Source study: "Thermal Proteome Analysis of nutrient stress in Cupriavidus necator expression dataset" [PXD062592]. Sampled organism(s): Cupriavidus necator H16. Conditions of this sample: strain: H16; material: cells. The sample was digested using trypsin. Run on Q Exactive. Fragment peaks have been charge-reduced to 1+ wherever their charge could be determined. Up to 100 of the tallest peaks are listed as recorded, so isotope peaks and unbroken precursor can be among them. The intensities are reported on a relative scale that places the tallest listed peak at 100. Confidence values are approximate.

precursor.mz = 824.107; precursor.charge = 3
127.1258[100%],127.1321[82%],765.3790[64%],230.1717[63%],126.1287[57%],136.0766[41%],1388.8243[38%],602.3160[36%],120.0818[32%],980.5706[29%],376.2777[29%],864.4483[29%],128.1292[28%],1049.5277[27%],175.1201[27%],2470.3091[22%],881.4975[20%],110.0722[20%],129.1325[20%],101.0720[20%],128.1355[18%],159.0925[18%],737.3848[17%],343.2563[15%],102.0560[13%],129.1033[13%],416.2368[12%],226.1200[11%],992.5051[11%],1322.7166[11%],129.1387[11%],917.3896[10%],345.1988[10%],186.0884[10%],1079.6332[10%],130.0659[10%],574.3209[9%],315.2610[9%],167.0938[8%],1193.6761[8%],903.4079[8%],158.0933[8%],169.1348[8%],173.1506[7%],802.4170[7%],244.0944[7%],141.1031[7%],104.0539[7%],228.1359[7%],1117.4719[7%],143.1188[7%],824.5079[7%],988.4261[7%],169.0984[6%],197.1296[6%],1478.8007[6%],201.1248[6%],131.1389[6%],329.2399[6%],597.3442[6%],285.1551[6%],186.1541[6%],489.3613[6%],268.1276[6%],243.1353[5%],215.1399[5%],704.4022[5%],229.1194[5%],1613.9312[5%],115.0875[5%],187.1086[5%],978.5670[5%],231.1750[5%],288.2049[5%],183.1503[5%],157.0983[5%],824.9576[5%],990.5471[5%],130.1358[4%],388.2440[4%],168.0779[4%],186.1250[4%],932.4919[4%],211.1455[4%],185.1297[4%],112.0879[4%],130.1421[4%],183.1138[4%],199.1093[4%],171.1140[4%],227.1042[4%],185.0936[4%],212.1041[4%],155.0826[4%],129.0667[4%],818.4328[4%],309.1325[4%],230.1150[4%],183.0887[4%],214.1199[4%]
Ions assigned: 881.4975 = y7 | 980.5706 = y8 | 1079.6332 = y9 | 1193.6761 = y10 | 597.3442 = y10 2+ | 1322.7166 = y11 | 1478.8007 = y13 | 345.1988 = b1 | 416.2368 = b2 | 602.3160 = b3 | 765.3790 = b4 | 864.4483 = b5 | 992.5051 = b6 | 1049.5277 = b7 | 102.0560 = y1-H2O | 186.1250 = y3-H2O 2+ | 388.2440 = a2 | 574.3209 = a3 | 737.3848 = a4 | 818.4328 = prec-NH3 3+ | 2470.3091 = prec | 285.1551 = internal VQG | 101.0720 = imm Q | 110.0722 = imm H | 112.0879 = imm R-NH3 | 136.0766 = imm Y | 159.0925 = imm W | 230.1717 = cleaved tag | 126.1287 = reporter ion | 127.1258 = reporter ion | 127.1321 = reporter ion | 128.1292 = reporter ion | 128.1355 = reporter ion | 129.1325 = reporter ion | 129.1387 = reporter ion | 130.1358 = reporter ion | 130.1421 = reporter ion | 131.1389 = reporter ion | 231.1750 = cleaved tag isotope
Potential peptides:
1. (tmt)-DAWYVQGVENVVNH(cam)IALRT	70%
2. something unlisted	30%
Precursor neutral mass: 2469.299 Da